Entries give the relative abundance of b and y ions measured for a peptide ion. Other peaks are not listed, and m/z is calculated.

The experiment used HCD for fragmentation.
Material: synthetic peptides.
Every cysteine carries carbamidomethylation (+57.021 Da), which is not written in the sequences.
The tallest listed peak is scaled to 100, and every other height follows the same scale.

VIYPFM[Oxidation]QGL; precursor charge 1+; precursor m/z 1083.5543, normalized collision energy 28
[708.3385,100](y6) [871.4019,44](y7) [464.2173,14](y4) [895.4382,5](b7) [767.3796,5](b6)
[213.1598,3](b2) [611.2858,3](y5) [952.4597,3](b8) [376.2231,2](b3) [317.1819,2](y3)
[620.3442,2](b5) [473.2758,2](b4)

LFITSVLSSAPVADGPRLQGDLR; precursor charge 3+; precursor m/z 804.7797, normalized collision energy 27
[876.4736,100](y17++) [819.9315,84](y16++) [261.1598,55](b2) [776.4155,50](y15++) [1020.0476,48](y20++)
[288.2030,45](y2) [969.5238,34](y19++) [697.3810,34](y13++) [506.2883,28](y9++) [732.8995,25](y14++)
[926.0078,25](y18++) [175.1190,14](y1) [1076.5897,14](y21++) [661.3920,14](b6) [475.2915,12](b4)
[374.2438,10](b3) [429.2512,7](y7++) [562.3235,5](b5) [599.3204,3](y11++)

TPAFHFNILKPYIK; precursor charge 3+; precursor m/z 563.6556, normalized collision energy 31
[745.9296,100](y12++) [520.3130,88](y4) [636.8768,61](y10++) [794.4559,57](y13++) [710.4110,56](y11++)
[147.1128,43](y1) [761.4920,36](y6) [648.4079,35](y5) [199.1077,27](b2) [408.1954,25](b7++)
[988.6190,20](y8) [1135.6874,17](y9) [568.3474,16](y9++) [270.1448,16](b3) [1041.5516,14](b9)
[260.1969,14](y2) [874.5760,14](y7) [815.3835,12](b7) [928.4676,12](b8) [715.3850,9](b12++)
[771.9270,8](b13++) [464.7374,7](b8++) [554.2722,5](b5) [417.2133,5](b4) [381.2496,4](y6++)
[423.2602,4](y3) [437.7917,3](y7++) [277.6397,3](b5++) [1272.7463,3](y10) [324.7076,3](y5++)

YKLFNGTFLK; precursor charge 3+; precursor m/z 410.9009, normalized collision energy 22
[565.3344,100](y5) [407.2653,95](y3) [534.3160,72](y9++) [147.1128,49](y1) [508.3130,39](y4)
[260.1969,29](y2) [679.3774,24](y6) [292.1656,16](b2) [552.3181,14](b4) [254.6601,14](y4++)
[333.6841,13](b5++) [204.1363,13](y3++) [340.1923,8](y6++) [283.1708,6](y5++) [723.3824,6](b6)
[826.4457,6](y7) [971.4985,4](b8) [666.3610,4](b5) [413.7265,4](y7++) [412.7187,3](b7++)
[470.2686,3](y8++) [824.4301,3](b7)

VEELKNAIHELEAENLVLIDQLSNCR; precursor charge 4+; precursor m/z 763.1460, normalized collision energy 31
[860.4310,100](b15++) [860.4464,100](y22+++) [536.2245,76](y4) [916.9731,66](b16++) [892.3942,51](y7)
[649.3086,46](y5) [803.4096,41](b14++) [966.5073,32](b17++) [1005.4782,31](y8) [777.3672,30](y6)
[229.1183,28](b2) [175.1190,27](y1) [1118.5623,26](y9) [449.1925,23](y3) [1023.0493,17](b18++)
[703.3698,16](b12++) [738.8883,15](b13++) [758.4056,14](b20+++) [682.3687,13](b18+++) [335.1496,10](y2)
[358.1609,10](b3) [611.6511,7](b16+++) [573.9565,6](b15+++) [471.2449,6](b4) [559.7848,4](y9++)